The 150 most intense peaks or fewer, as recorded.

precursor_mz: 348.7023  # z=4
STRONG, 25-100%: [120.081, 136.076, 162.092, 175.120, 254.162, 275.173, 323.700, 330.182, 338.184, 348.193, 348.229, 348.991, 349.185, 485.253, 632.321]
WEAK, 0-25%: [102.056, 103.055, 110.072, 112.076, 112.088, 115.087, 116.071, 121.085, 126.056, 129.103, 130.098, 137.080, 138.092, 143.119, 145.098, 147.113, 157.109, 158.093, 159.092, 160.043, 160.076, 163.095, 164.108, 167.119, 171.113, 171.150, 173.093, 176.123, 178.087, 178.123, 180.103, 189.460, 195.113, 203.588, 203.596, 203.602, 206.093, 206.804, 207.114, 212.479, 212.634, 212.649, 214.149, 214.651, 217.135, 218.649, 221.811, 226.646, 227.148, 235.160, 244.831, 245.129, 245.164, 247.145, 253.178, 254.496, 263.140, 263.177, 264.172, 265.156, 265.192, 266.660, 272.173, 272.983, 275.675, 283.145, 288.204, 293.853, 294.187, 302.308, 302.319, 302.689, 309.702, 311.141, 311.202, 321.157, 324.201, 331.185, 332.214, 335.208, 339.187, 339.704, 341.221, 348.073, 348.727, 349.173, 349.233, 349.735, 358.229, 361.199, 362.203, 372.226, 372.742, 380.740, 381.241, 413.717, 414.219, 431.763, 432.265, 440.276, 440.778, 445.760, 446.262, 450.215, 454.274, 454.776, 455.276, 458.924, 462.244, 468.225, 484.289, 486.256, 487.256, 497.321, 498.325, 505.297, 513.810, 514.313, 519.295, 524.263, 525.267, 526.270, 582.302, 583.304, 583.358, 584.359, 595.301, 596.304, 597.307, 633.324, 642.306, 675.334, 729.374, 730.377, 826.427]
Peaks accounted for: 175.120 = y1 +R; 338.184 = y2 +Y; 485.253 = y3 +F; 632.321 = y4 +F; 729.374 = y5 +P; 826.427 = y6 +P; 413.717 = y6 2+; 462.244 = y7 2+ +P; 157.109 = b2 2+ +RR; 235.160 = b3 2+ +R; 189.460 = b4 3+ +P; 332.214 = b5 2+ +P; 221.811 = b5 3+; 380.740 = b6 2+ +P; 254.162 = b6 3+; 454.274 = b7 2+ +F; 158.093 = y1-NH3; 321.157 = y2-NH3; 468.225 = y3-NH3; 226.646 = b3-NH3 2+; 275.173 = b4-NH3 2+; 323.700 = b5-NH3 2+; 372.226 = b6-NH3 2+; 445.760 = b7-NH3 2+; 519.295 = b8-NH3 2+; 167.119 = int PP-CO; 195.113 = int PP; 217.135 = int PF-CO; 245.129 = int PF; 283.145 = int FY-CO; 311.141 = int FY; 112.088 = imm R-NH3; 120.081 = imm F; 136.076 = imm Y; 121.085 = imm F 13C; 137.080 = imm Y 13C; 176.123 = y1 13C; 227.148 = b3-NH3 2+ 13C; 254.496 = b6 3+ 13C; 275.675 = b4-NH3 2+ 13C; 324.201 = b5-NH3 2+ 13C; 339.187 = y2 13C; 381.241 = b6 2+ 13C; 414.219 = y6 2+ 13C; 446.262 = b7-NH3 2+ 13C; 454.776 = b7 2+ 13C; 455.276 = b7 2+ 13C2; 486.256 = y3 13C; 487.256 = y3 13C2; 633.324 = y4 13C; 730.377 = y5 13C
First choice: RRRPPPFFYR
Assignment confidence: confident, 99%
Modified residues: none
Calculated monoisotopic mass: 1390.7735 Da
Backbone bonds with an ion: 8 of 9
From protein: Y-box binding protein 2 (YBX2, A0A3Q1LU70)
Species: Bos taurus
Neutral mass: 1390.780 Da

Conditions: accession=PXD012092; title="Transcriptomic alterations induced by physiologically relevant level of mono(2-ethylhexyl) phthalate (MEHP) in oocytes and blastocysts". Taxon: Bos taurus. The study tests whether a physiologically relevant residual level of MEHP (20 nM) during in vitro maturation of bovine oocytes alters the oocytes and the blastocysts derived from them. The oocytes were matured with or without MEHP for 22 h, and a feasibility proteomic comparison was made on pools of 200 mature oocytes per group (control and MEHP). Pooled oocytes lysed in 8 M urea, reduced, alkylated, trypsin digested, desalted on Oasis HLB; nanoAcquity UPLC with a T3 HSS C18 column and a 155 min gradient; Q Exactive HF, DDA Top20. The digestion used trypsin.